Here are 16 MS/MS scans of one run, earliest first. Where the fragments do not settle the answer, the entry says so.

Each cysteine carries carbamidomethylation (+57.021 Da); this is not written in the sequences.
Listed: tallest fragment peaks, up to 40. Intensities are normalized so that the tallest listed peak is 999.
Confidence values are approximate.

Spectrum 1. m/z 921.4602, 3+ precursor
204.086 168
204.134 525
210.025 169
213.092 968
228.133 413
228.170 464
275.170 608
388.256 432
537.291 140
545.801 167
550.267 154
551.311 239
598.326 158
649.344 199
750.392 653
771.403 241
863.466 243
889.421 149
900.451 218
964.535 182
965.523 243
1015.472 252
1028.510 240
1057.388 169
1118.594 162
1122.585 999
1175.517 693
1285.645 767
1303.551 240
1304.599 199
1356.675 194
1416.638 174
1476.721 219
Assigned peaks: 550.267 y4, 649.344 y5 +V, 750.392 y6 +T, 863.466 y7 +L, 964.535 y8 +T, 1122.585 y10 +GT, 1285.645 y11 +Y, 1356.675 y12 +A, 228.133 b2 +LN, 598.326 b5 +VRN[Deamidated], 1028.510 b10, 1304.599 b12 +FE, 1476.721 b14 +TA
Suggested sequence: LNVRN[Deamidated]GQTSGFETAYGTTLTVSCKR via the M+1 peak (0.90)
Modifications: deamidation on N5; Theoretical neutral mass: 2760.3501 Da; Taxon: Dreissena polymorpha; Neutral mass: 2761.359 Da (M+1 peak)

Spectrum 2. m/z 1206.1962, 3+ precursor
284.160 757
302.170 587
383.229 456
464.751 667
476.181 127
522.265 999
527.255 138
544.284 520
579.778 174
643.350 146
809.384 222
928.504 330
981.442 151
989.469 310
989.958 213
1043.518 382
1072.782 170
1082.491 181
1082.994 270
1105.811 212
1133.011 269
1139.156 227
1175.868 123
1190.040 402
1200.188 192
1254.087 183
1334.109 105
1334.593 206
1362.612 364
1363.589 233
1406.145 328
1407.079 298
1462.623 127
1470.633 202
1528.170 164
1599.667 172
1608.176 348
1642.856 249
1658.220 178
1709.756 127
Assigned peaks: 544.284 y5, 643.350 y6 +V, 928.504 y8 +RE, 464.751 y8++, 1043.518 y9 +D, 522.265 y9++, 579.778 y10++ +D, 809.384 y14++, 989.469 y17++ +SCL, 1082.491 y19++ +GE, 1133.011 y20++ +T, 1190.040 y21++ +N, 1254.087 y22++ +K, 1334.109 y23++ +C, 1362.612 y24++ +G, 1406.145 y25++ +S, 1470.633 y26++ +E, 1528.170 y27++ +D, 1608.176 y28++ +C, 1139.156 y30+++ +TV, 302.170 b3 +SIT, 527.255 y5-NH3, 1599.667 y28-NH3++, 284.160 b3-H2O, 383.229 b4-H2O, 1200.188 prec-NH3+++, 476.181 int TVCD, 1082.994 y19++ isotope
Suggested sequence: SITVCDESGCKNTGESCLSCIVDDREVPGNTR via the M+1 peak (0.99)
Modifications: only the fixed ones; Theoretical neutral mass: 3614.5705 Da; Taxon: Dreissena polymorpha; Neutral mass: 3615.567 Da (M+1 peak)

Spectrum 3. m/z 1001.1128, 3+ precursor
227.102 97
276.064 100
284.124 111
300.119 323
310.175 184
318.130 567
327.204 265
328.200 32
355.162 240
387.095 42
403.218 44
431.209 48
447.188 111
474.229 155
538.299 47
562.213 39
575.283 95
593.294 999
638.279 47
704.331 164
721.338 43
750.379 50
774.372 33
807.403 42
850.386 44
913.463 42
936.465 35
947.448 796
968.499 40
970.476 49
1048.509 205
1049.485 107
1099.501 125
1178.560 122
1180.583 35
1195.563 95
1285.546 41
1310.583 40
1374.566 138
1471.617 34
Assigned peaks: 310.175 y2 +YK, 593.294 y5 +PGE, 721.338 y6 +Q, 850.386 y7 +E, 947.448 y8 +P, 474.229 y8++, 1048.509 y9 +T, 1195.563 y10 +F, 1310.583 y11 +D, 318.130 b3 +TTD, 431.209 b4 +L, 968.499 b9, 1180.583 b11 +PD, 575.283 y5-H2O, 704.331 y6-NH3, 1178.560 y10-NH3, 300.119 b3-H2O, 403.218 a4, 227.102 int PE, 276.064 int CD, 284.124 int PGE, 327.204 int PTK, 355.162 int PEQ, 447.188 int PGEY, 538.299 int PTKPN, 562.213 int PDGYE, 638.279 int PEQPGE
Suggested sequence: TTDLPTKPNPDGYECDFTPEQPGEYK via the M+2 peak (0.90)
Modifications: only the fixed ones; Theoretical neutral mass: 2998.3178 Da; Taxon: Dreissena polymorpha; Neutral mass: 3000.317 Da (M+2 peak)

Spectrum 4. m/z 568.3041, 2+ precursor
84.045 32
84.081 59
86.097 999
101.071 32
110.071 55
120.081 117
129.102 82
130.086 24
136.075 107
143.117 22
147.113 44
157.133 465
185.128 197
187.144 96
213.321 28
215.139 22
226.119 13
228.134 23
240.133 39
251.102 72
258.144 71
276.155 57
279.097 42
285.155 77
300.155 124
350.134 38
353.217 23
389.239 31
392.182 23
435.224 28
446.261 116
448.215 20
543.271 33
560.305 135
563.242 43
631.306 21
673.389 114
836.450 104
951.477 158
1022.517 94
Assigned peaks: 147.113 y1 +K, 276.155 y2 +E, 389.239 y3 +L, 446.261 y4 +G, 560.305 y5 +N, 673.389 y6 +L, 836.450 y7 +Y, 951.477 y8 +D, 1022.517 y9 +A, 185.128 b2 +LA, 300.155 b3 +D, 129.102 y1-H2O, 130.086 y1-NH3, 258.144 y2-H2O, 157.133 a2, 228.134 int LN, 251.102 int DY-CO, 279.097 int DY, 285.155 int LNG, 350.134 int ADY, 392.182 int DYL, 84.045 Imm-E-H2O, 84.081 Imm-K-NH3, 86.097 Imm-L/I, 136.075 Imm-Y
Suggested sequence: LADYLNGLEK (0.75); alternatively something unlisted (0.25)
Neutral mass: 1134.594 Da

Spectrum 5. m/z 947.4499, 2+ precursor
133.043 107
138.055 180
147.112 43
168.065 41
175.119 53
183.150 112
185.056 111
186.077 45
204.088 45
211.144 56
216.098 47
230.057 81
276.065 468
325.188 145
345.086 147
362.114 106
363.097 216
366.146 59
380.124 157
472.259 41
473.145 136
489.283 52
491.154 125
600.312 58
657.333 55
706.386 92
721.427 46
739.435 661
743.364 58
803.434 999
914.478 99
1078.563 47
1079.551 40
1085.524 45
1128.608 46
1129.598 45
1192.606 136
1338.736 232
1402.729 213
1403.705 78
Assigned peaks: 147.112 y1 +K, 706.386 y6, 803.434 y7 +P, 1078.563 y9 +FQ, 1192.606 y10 +N, 1402.729 y12 +PI, 276.065 b2 +CD, 363.097 b3 +S, 491.154 b4 +Q, 739.435 y7-CH4SO, 914.478 y8-NH3, 1128.608 y10-CH4SO, 1338.736 y12-CH4SO, 345.086 b3-H2O, 473.145 b4-H2O, 133.043 a1, 183.150 int PI-CO, 211.144 int PI, 216.098 int SQ, 325.188 int PIN, 472.259 int PINF, 600.312 int PINFQ
Suggested sequence: CDSQPINFQPPTTM[Oxidation]IK via the M+1 peak (0.98)
Modifications: oxidation on M14; Theoretical neutral mass: 1891.8808 Da; Taxon: Dreissena polymorpha; Neutral mass: 1892.885 Da (M+1 peak)

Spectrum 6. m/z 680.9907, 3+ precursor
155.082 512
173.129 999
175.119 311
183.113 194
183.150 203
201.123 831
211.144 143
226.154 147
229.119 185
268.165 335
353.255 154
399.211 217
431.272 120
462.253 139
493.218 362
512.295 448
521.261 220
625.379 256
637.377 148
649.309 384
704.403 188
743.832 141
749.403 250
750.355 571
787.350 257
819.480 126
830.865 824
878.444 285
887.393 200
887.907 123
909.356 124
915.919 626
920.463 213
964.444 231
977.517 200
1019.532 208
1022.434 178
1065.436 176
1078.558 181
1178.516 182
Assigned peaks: 175.119 y1 +R, 493.218 y4 +GTC, 649.309 y6 +GV, 750.355 y7 +T, 920.463 y9 +GI, 1019.532 y10 +V, 743.832 y15++, 787.350 y16++ +S, 830.865 y17++ +S, 915.919 y19++ +GI, 964.444 y20++ +P, 211.144 b2 +LP, 268.165 b3 +G, 1022.434 b11, 1178.516 b13 +VG, 183.150 a2, 155.082 int PG, 173.129 int IS-CO, 183.113 int IS-H2O, 201.123 int IS
Suggested sequence: LPGISSGSADDVGITGVGTCR and a sodium ion in place of a proton (+21.982 Da), position not fixed by the fragments (0.90)
Taxon: Dreissena polymorpha; Neutral mass: 2039.950 Da

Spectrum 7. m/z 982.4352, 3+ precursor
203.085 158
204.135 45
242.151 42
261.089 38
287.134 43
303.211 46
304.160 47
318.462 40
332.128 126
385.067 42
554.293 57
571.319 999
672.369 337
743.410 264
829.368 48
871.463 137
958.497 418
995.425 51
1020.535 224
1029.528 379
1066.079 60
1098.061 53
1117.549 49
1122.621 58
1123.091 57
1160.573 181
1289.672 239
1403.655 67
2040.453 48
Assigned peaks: no ion series assigned
Suggested sequence: unknown
Neutral mass: 2944.284 Da

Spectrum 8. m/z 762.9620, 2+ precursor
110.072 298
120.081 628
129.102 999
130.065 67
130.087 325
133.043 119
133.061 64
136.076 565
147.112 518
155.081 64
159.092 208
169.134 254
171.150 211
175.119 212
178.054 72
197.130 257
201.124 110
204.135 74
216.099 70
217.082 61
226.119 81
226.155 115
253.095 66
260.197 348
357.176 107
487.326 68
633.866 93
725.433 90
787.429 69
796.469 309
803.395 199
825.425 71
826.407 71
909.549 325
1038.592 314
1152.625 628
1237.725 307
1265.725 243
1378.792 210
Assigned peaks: 147.112 y1 +K, 260.197 y2 +L, 487.326 y4 +NL, 725.433 b6, 796.469 b7 +A, 909.549 b8 +L, 1038.592 b9 +E, 1152.625 b10 +N, 1265.725 b11 +L, 1378.792 b12 +L, 129.102 y1-H2O, 130.087 y1-NH3, 1237.725 a11, 357.176 int NEL
Suggested sequence: VLRNELALENLLK (0.75); alternatively something unlisted (0.25)
Neutral mass: 1523.909 Da

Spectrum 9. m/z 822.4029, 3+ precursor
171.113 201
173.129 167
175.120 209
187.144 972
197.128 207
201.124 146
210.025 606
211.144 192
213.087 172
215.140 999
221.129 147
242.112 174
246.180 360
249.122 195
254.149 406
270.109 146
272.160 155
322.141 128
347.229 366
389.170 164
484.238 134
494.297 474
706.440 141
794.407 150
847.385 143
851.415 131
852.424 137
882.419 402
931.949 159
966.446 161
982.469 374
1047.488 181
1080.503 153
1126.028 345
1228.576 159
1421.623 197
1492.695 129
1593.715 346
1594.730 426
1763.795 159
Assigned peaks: no ion series assigned
Suggested sequence: no confident match
Neutral mass: 2464.187 Da

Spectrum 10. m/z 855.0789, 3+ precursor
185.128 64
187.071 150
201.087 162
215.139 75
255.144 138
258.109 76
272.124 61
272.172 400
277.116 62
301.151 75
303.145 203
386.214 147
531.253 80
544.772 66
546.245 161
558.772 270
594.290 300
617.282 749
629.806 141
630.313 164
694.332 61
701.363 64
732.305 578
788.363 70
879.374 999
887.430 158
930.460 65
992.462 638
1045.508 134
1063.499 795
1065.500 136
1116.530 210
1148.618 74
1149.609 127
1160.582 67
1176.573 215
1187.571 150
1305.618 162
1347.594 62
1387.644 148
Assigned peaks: 272.172 y2 +PR, 386.214 y3 +N, 546.245 y4 +C, 617.282 y5 +A, 732.305 y6 +D, 879.374 y7 +F, 992.462 y8 +L, 1063.499 y9 +A, 1176.573 y10 +I, 1305.618 y11 +E, 187.071 b2 +GE, 258.109 b3 +A, 788.363 b8, 887.430 b9 +V, 1045.508 b11 +TG, 1116.530 b12 +A, 558.772 b12++, 1187.571 b13 +A, 594.290 b13++, 629.806 b14++ +A, 1387.644 b15 +E, 694.332 b15++, 255.144 y2-NH3, 185.128 int IA, 201.087 int EA, 272.124 int AAE, 301.151 int N[Deamidated]GK, 630.313 b14++ isotope
Suggested sequence: GEAN[Deamidated]GKMVVTGAAAEIALFDACNPR (0.90)
Modifications: deamidation on N4; Theoretical neutral mass: 2562.2207 Da; Precursor error: -2.3 ppm; Taxon: Dreissena polymorpha; Neutral mass: 2562.215 Da

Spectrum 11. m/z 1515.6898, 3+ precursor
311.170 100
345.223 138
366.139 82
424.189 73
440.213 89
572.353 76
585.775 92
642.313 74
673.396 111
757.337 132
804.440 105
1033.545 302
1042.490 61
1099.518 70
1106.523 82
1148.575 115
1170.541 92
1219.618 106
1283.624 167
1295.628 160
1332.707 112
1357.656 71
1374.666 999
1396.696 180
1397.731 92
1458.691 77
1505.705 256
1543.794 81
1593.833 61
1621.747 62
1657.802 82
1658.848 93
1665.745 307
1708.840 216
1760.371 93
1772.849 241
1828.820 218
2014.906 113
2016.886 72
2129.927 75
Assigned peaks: 345.223 y3 +IGR, 572.353 y5 +NI, 673.396 y6 +T, 804.440 y7 +M, 1033.545 y9 +TQ, 1148.575 y10 +D, 1374.666 y12 +PE, 1505.705 y13 +M, 1665.745 y14 +C, 1828.820 y15 +Y, 2014.906 y16 +W, 2129.927 y17 +D, 424.189 b3 +M[Oxidation]YL, 1042.490 b9, 1170.541 b10 +Q, 585.775 b10++, 1283.624 b11 +I, 642.313 b11++, 1396.696 b12 +L, 1543.794 b13 +F, 1657.802 b14 +N, 1772.849 b15 +D, 1106.523 b19++, 1357.656 y12-NH3, 1621.747 y27-H2O++, 1219.618 b11-CH4SO, 1332.707 b12-CH4SO, 1708.840 b15-CH4SO, 311.170 int PNV, 440.213 int PNVE
Suggested sequence: M[Oxidation]YLLHHSGSQILFNDPNVETTDWYCMPEDTQMTNIIGR via the M+2 peak (0.90)
Modifications: oxidation on M1; Theoretical neutral mass: 4542.0389 Da; Taxon: Dreissena polymorpha; Neutral mass: 4544.048 Da (M+2 peak)

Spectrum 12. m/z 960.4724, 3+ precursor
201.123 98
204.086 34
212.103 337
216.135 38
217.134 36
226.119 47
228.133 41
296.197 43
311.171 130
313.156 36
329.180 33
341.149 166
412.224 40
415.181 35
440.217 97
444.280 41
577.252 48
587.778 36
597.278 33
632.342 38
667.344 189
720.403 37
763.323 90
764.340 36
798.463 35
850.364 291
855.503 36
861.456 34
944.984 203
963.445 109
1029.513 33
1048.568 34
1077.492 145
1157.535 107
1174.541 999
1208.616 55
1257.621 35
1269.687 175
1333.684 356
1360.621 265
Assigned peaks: 577.252 y4, 763.323 y5 +W, 850.364 y6 +S, 963.445 y7 +L, 1077.492 y8 +N, 1174.541 y9 +P, 587.778 y9++, 1360.621 y10 +W, 216.135 b2 +SK, 720.403 b6, 1048.568 b9 +TNL, 1208.616 b10 +C, 1157.535 y9-NH3, 201.123 int LS, 212.103 int PN, 228.133 int NL, 311.171 int PNV, 329.180 int ITN
Suggested sequence: SKIFMITNLCPNVWPNLSWCNQR via the M+1 peak (0.98)
Modifications: only the fixed ones; Theoretical neutral mass: 2877.3877 Da; Taxon: Dreissena polymorpha; Neutral mass: 2878.395 Da (M+1 peak)

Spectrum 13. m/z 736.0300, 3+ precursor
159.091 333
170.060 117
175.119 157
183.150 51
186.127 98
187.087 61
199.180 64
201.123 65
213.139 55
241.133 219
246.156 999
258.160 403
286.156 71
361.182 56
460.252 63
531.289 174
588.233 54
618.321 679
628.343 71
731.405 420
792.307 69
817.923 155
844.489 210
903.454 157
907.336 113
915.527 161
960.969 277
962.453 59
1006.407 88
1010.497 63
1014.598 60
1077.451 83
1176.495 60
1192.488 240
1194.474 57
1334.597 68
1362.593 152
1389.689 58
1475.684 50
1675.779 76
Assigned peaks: 175.119 y1 +R, 246.156 y2 +A, 361.182 y3 +D, 460.252 y4 +V, 531.289 y5 +A, 618.321 y6 +S, 731.405 y7 +L, 844.489 y8 +L, 915.527 y9 +A, 1014.598 y10 +V, 817.923 y16++, 903.454 y18++ +GN, 960.969 y19++ +D, 1010.497 y20++ +V, 286.156 b2 +WV, 1077.451 b10, 1192.488 b11 +D, 1362.593 b13 +VA, 1475.684 b14 +L, 1675.779 b16 +LS, 258.160 a2, 1334.597 a13, 201.123 int IS, 159.091 Imm-W
Suggested sequence: WVDGNPISADDVALLSAVDAR and a sodium ion in place of a proton (+21.982 Da), position not fixed by the fragments (0.90)
Taxon: Dreissena polymorpha; Neutral mass: 2205.068 Da

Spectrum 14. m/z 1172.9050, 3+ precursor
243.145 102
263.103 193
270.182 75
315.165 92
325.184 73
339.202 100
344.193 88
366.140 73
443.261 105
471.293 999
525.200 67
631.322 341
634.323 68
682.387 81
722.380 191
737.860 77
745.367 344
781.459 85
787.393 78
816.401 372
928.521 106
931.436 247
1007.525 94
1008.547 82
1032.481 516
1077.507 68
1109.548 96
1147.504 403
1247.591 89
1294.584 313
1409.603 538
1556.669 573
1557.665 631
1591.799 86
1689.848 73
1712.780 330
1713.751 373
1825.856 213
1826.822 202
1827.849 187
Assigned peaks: 471.293 y4, 631.322 y5 +C, 745.367 y6 +N, 816.401 y7 +A, 931.436 y8 +D, 1032.481 y9 +T, 1147.504 y10 +D, 1294.584 y11 +F, 1409.603 y12 +D, 1556.669 y13 +F, 1712.780 y15 +GV, 1825.856 y16 +L, 315.165 b4, 443.261 b5 +K, 781.459 b8 +PLQ, 928.521 b9 +F, 1689.848 b17, 787.393 b16-NH3++, 243.145 int GGK, 263.103 int FD, 270.182 int VLG, 339.202 int PLQ, 344.193 int TGGK, 525.200 int FDFD, 1557.665 y13 isotope
Suggested sequence: VTGGKPLQFGNTFGDAVLGVFDFDTDANCPQVK via the M+2 peak (0.95)
Modifications: only the fixed ones; Theoretical neutral mass: 3513.6875 Da; Taxon: Dreissena polymorpha; Neutral mass: 3515.693 Da (M+2 peak)

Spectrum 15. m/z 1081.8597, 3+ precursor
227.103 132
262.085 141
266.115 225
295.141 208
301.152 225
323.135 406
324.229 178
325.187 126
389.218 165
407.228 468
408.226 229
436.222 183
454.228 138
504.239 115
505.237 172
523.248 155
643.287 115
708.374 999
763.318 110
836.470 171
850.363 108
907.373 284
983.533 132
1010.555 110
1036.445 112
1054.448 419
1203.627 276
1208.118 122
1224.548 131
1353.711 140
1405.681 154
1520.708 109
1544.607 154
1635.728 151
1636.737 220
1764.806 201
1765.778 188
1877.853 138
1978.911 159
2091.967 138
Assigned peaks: no ion series assigned
Suggested sequence: unassigned
Neutral mass: 3242.557 Da

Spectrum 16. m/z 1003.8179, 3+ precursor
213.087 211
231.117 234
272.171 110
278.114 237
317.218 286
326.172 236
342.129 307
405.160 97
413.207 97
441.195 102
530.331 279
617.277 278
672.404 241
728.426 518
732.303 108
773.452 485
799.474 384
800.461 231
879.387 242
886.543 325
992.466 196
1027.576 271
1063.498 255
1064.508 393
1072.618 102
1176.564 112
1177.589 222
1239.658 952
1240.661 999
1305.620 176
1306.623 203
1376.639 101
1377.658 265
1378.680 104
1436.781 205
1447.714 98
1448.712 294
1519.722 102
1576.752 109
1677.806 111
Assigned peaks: 728.426 y6, 799.474 y7 +A, 1027.576 y9 +EV, 1239.658 y11 +PD, 278.114 b2 +YN, 342.129 int PDE, 405.160 int PCF, 441.195 int VPDE, 1240.661 y11 isotope
Suggested sequence: YNFEPCFWVNTDPVPDEVAPELITR via the M+1 peak (0.55); alternatively something unlisted (0.45)
Neutral mass: 3008.432 Da (M+1 peak)

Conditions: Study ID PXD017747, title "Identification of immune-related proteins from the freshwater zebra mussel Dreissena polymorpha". The material is from Dreissena polymorpha. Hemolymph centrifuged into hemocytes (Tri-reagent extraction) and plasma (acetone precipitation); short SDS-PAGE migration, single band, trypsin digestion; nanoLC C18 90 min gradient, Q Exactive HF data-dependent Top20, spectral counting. The protein sample was treated with trypsin for digestion. Instrument used: Q Exactive HF.